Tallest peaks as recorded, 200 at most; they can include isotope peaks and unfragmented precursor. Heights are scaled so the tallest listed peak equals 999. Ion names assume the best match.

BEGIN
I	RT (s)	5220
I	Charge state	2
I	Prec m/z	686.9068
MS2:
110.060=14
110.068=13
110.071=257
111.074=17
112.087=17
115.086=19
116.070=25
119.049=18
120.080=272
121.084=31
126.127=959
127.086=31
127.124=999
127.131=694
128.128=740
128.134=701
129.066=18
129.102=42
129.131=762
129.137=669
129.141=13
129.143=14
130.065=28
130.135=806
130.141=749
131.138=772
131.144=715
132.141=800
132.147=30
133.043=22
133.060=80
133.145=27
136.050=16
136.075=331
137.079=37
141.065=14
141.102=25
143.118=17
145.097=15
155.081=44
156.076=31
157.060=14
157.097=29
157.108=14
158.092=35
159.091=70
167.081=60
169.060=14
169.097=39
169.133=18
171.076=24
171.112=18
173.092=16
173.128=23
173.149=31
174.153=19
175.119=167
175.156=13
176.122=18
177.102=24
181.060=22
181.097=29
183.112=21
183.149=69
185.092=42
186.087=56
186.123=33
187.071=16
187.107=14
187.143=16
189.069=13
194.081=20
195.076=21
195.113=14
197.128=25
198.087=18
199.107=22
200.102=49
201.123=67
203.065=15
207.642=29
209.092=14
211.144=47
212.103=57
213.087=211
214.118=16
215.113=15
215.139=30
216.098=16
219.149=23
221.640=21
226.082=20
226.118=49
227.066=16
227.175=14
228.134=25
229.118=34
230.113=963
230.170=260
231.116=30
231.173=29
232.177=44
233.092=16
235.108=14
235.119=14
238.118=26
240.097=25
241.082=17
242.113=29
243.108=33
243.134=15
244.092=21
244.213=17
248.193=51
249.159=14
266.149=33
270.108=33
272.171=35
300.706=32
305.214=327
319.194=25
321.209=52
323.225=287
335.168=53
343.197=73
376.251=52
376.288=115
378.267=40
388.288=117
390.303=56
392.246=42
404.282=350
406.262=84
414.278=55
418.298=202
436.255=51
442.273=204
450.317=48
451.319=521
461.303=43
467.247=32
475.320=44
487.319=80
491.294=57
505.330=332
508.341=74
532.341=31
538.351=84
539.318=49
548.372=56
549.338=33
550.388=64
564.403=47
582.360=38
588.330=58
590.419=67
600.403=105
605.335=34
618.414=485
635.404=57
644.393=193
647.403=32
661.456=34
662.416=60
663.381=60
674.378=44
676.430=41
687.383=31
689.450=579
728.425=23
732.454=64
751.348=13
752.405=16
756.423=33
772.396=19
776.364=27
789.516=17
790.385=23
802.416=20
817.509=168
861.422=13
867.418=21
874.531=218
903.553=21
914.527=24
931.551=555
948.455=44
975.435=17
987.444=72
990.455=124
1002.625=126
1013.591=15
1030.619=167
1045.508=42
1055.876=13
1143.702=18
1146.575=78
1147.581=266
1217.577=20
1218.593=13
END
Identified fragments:
126.13,reporter ion
127.12,reporter ion
127.13,reporter ion
128.13,reporter ion
128.13,reporter ion
129.10,int(GV-28)
129.13,reporter ion
129.14,reporter ion
129.14,reporter ion
129.14,reporter ion
130.14,reporter ion
130.14,reporter ion
131.14,reporter ion
131.14,reporter ion
132.14,reporter ion
132.15,reporter ion
133.15,reporter ion
157.10,int(GV)
158.09,int(QG-28)
183.15,int(LP-28)
186.09,int(QG)
187.14,int(TI-28)
197.13,int(TI-18)
200.10,int(AQ)
211.14,int(LP)
212.10,y2-18
213.09,y2-17
214.12,int(GGV)
215.14,int(TI)
230.11,y2
231.12,y2 M+1
243.11,int(QGG)
305.21,tag ion
343.20,y3
376.29,a1
404.28,b1
487.32,b2-18
505.33,b2
590.42,a3
600.40,b3-18
618.41,b3
661.46,a4
689.45,b4
789.52,a5
817.51,b5
874.53,b6
903.55,a7
914.53,b7-17
931.55,b7
1002.63,a8
1013.59,b8-17
1030.62,b8
1143.70,b9
Proposed peptides:
1. (+304.21)-VTIAQGGVLPN [secure, 99%]
Mods: a TMTpro tag on the N-terminus; Mass error: -4.1 ppm; Bond coverage: 9 of 10; Specificity: one end was not made by the enzyme

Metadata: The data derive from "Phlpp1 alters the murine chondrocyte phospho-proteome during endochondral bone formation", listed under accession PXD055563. Source species: Mus musculus. Conditions of this sample: material: chondrocytes; extract: total protein (unenriched); fraction: 09. The proteins had been digested by trypsin. MS instrument: Orbitrap Fusion Lumos.